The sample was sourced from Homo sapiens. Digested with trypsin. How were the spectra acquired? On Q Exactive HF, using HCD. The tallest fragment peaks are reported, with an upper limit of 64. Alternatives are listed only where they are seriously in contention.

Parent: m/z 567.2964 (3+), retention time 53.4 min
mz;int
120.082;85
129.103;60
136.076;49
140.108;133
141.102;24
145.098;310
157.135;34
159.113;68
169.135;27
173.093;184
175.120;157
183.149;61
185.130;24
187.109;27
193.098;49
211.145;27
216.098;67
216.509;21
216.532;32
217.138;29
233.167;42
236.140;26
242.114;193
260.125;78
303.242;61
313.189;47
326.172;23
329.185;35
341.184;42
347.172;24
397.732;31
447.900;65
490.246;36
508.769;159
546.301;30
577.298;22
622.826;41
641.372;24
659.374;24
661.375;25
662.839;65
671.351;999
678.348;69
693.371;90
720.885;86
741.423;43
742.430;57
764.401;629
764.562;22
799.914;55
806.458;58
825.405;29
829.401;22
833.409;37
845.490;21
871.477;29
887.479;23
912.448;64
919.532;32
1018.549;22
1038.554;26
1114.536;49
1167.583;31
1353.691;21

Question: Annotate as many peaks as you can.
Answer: a2 145.098, SV-CO internal 159.113, b2 173.093, y1 175.120, PL-CO internal 183.149, SV internal 187.109, PL internal 211.145, b3-H2O 242.114, b3 260.125, PLD internal 326.172, b4-H2O 341.184, y3 490.246, y8 2+ 508.769, y10 2+ 622.826, y11-NH3 2+ 662.839, y11 2+ 671.351, y12 2+ 720.885, y13 2+ 764.401, y14 2+ 799.914, y6-NH3 829.401, y9-NH3 1114.536

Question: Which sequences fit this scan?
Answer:
1) TASVPLDAVRAEWER [0.99]

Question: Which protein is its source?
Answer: Large ribosomal subunit protein mL38 (MRPL38, Q96DV4), residues 127 to 141.

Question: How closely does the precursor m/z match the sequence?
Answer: Calculated m/z: 567.2969; error: -0.9 ppm.